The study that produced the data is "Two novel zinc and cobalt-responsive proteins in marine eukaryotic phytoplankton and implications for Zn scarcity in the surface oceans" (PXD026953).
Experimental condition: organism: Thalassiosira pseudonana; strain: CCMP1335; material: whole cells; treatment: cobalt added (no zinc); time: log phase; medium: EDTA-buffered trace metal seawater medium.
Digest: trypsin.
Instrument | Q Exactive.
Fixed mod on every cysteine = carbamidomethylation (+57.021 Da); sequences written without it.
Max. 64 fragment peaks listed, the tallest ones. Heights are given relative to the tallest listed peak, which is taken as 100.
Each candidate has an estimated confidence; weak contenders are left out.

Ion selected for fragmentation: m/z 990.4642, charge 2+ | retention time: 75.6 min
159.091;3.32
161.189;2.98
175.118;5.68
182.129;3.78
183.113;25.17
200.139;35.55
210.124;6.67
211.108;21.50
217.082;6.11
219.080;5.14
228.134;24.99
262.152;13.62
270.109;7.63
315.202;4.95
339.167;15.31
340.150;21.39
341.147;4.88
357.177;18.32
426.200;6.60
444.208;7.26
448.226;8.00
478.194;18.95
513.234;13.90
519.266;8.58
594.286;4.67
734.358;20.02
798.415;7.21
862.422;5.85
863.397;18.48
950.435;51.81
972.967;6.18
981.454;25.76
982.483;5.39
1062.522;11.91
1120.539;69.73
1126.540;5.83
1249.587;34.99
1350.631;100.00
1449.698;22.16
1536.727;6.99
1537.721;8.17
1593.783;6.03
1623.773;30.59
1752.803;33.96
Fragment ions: 175.118 y1 +R | 262.152 y2 +S | 448.226 y3 +W | 519.266 y4 +A | 734.358 y6 +SQ | 863.397 y7 +E | 950.435 y8 +S | 1120.539 y10 +GL | 1249.587 y11 +E | 1350.631 y12 +T | 1449.698 y13 +V | 1536.727 y14 +S | 1623.773 y15 +S | 1752.803 y16 +E | 228.134 b2 +QV | 357.177 b3 +E | 444.208 b4 +S | 210.124 b2-H2O | 211.108 b2-NH3 | 339.167 b3-H2O | 340.150 b3-NH3 | 426.200 b4-H2O | 513.234 b5-H2O | 200.139 a2 | 981.454 p-H2O²⁺ | 217.082 internal ES | 159.091 imm W | 1537.721 y14 13C
Proposed peptide: QVESSVTEGLSESQAWSR
Posterior probability: 0.99
Could also be: none
PTMs: none
Formula: C82H130N24O33
Bond coverage: 14 of 17
Source protein: Photosystem II CP47 reaction center protein (psbB, A0T0P5)
Location: 287-304
Residues the ladder does not order: Q1-V2, G9-L10, S13-Q14